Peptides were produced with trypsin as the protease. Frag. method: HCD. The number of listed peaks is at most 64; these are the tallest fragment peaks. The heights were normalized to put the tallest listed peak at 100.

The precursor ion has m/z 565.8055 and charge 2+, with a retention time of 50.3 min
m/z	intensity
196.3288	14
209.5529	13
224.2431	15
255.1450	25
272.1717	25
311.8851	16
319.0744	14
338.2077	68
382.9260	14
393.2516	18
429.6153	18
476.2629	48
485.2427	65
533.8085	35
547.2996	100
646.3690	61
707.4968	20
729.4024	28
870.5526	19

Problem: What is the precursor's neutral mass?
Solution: Evaluating 2 × (m/z − 1.00728) gives 1129.596 Da.

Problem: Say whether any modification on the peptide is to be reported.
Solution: Yes: cyclisation to pyroglutamate on the N-terminus and oxidation on M4.

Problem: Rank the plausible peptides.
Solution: [-17.0265]-QLLM[+15.9949]VAGFPR, high, 99%

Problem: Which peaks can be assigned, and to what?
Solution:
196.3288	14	?
209.5529	13	?
224.2431	15	?
255.1450	25	y2-NH3
272.1717	25	y2
311.8851	16	?
319.0744	14	?
338.2077	68	b3
382.9260	14	?
393.2516	18	?
429.6153	18	?
476.2629	48	y4
485.2427	65	b4
533.8085	35	parent-CH4SO^2
547.2996	100	y5
646.3690	61	y6
707.4968	20	?
729.4024	28	y7-CH4SO
870.5526	19	?

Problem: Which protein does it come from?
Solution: Aspartate--tRNA(Asp/Asn) ligase (aspS, Q8KCT7), residues 215 to 224.

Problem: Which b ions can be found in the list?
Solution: b3 and b4.